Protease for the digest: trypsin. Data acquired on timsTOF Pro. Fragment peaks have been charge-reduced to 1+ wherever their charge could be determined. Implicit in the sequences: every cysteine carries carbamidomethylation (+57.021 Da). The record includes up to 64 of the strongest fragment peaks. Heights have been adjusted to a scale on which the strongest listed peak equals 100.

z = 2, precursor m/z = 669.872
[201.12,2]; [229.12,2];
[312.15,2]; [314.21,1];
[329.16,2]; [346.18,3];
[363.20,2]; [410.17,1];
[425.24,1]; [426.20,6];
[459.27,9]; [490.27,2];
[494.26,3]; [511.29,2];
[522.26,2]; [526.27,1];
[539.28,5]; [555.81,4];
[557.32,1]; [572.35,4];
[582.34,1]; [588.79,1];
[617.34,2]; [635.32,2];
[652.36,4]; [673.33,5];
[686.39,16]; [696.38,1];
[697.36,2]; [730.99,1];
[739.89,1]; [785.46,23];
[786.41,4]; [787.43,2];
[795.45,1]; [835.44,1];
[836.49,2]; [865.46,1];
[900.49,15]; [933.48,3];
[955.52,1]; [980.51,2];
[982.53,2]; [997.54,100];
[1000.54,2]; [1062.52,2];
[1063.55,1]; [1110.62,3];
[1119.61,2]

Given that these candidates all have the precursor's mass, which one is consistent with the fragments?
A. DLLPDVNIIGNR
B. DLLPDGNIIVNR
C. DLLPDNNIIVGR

Final answer: A, DLLPDVNIIGNR. Matching the b and y ions to the spectrum gives 10 for A, 6 for B and 6 for C.

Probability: 99%
Peak labels:
346.18  y(3)
459.27  y(4)
572.35  y(5)
686.39  y(6)
785.46  y(7)
900.49  y(8)
997.54  y(9)
1110.62  y(10)
555.81  y(10)++
229.12  b(2)
329.16  y(3)-NH3
980.51  y(9)-NH3
490.27  y(9)-H2O++
201.12  a(2)
314.21  a(3)
312.15  int PDV
425.24  int LPDV
426.20  int PDVN
539.28  int PDVNI
652.36  int PDVNII